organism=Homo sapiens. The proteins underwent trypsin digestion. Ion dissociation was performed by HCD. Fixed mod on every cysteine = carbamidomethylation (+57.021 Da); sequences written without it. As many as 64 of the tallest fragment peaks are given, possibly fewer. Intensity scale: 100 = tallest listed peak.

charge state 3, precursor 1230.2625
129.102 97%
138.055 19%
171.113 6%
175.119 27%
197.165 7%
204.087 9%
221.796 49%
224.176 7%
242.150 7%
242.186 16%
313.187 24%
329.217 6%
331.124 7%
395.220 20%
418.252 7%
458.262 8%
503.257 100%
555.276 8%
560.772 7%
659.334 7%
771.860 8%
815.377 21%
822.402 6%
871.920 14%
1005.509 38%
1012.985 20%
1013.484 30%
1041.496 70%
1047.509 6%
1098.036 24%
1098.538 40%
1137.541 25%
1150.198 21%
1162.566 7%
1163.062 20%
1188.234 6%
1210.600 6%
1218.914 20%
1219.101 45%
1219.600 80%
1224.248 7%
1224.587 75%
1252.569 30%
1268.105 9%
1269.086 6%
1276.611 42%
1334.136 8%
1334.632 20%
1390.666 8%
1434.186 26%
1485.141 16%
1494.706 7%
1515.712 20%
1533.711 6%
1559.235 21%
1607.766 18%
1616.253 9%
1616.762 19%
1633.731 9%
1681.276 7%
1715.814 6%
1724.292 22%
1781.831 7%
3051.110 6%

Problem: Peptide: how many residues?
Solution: It contains 33 residues.

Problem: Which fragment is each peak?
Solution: 175.119 -> y1, 418.252 -> y3, 395.220 -> y6^2, 1005.509 -> y8, 503.257 -> y8^2, 560.772 -> y9^2, 771.860 -> y13^2, 815.377 -> y14^2, 871.920 -> y15^2, 1012.985 -> y18^2, 1041.496 -> y19^2, 1098.036 -> y20^2, 1162.566 -> y21^2, 1219.101 -> y22^2, 1276.611 -> y23^2, 1334.136 -> y24^2, 1390.666 -> y25^2, 1434.186 -> y26^2, 1515.712 -> y27^2, 1559.235 -> y28^2, 1616.253 -> y29^2, 1724.292 -> y31^2, 242.186 -> b2, 329.217 -> b3, 458.262 -> b4, 659.334 -> b6, 822.402 -> b7, 1137.541 -> b10, 1252.569 -> b11, 1494.706 -> b13, 1607.766 -> b14, 1210.600 -> y22-NH3^2, 1268.105 -> y23-NH3^2, 224.176 -> b2-H2O, 555.276 -> b5-NH3, 1224.248 -> precursor-H2O^3, 1224.587 -> precursor-NH3^3, 171.113 -> internal IG, 242.150 -> internal QL, 331.124 -> internal SEN, 1013.484 -> y18^2 isotope, 1098.538 -> y20^2 isotope, 1163.062 -> y21^2 isotope, 1219.600 -> y22^2 isotope, 1334.632 -> y24^2 isotope, 1616.762 -> y29^2 isotope

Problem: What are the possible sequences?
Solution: KISENSYSLDDLEIGPGQLSSSTFDSEKNESRR
Estimated probability: 0.99

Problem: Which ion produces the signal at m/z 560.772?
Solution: The ion y9^2 gives the peak at m/z 560.772; it corresponds to the last 9 residues (DSEKNESRR), charge 2+.

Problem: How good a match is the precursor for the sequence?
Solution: The error is +4.2 ppm relative to the theoretical m/z of 1230.2573.

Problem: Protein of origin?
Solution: LIM domain and actin-binding protein 1 (LIMA1, Q9UHB6), residues 223 to 255.

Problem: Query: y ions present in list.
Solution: y1, y3, y6, y8, y9, y13, y14, y15, y18, y19, y20, y21, y22, y23, y24, y25, y26, y27, y28, y29 and y31.